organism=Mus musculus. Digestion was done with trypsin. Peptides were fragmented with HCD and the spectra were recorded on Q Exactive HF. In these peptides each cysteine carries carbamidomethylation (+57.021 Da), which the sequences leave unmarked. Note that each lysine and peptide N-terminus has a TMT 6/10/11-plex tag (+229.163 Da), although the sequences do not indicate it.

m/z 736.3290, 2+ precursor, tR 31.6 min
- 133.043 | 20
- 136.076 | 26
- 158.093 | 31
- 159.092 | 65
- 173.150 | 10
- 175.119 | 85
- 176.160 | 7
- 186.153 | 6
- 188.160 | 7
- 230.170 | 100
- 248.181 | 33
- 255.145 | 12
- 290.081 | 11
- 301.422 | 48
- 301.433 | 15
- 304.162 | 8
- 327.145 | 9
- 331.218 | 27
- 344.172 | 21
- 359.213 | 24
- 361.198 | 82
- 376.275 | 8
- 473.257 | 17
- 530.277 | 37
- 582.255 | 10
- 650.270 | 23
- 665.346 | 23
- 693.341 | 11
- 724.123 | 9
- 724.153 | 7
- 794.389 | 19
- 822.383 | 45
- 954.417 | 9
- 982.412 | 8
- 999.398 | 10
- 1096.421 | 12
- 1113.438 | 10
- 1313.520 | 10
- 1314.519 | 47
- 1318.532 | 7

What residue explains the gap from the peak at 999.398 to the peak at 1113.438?
A residue mass of 114.043, that of asparagine (N), matches the observed gap of 114.040.

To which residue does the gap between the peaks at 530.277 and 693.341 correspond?
With a residue mass of 163.063, tyrosine (Y) matches the gap of 163.064.

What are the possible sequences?
1. ENGYECEWR (99%)

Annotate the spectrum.
133.043 is immonium C(cam) | 136.076 is immonium Y | 158.093 is y1-NH3 | 159.092 is immonium W | 175.119 is y1 | 230.170 is intact tag | 290.081 is internal EC | 331.218 is a1 | 344.172 is y2-NH3 | 359.213 is b1 | 361.198 is y2 | 473.257 is b2 | 530.277 is b3 | 650.270 is y4 | 665.346 is a4 | 693.341 is b4 | 794.389 is a5 | 822.383 is b5 | 954.417 is a6 | 982.412 is b6 | 999.398 is y7 | 1096.421 is y8-NH3 | 1113.438 is y8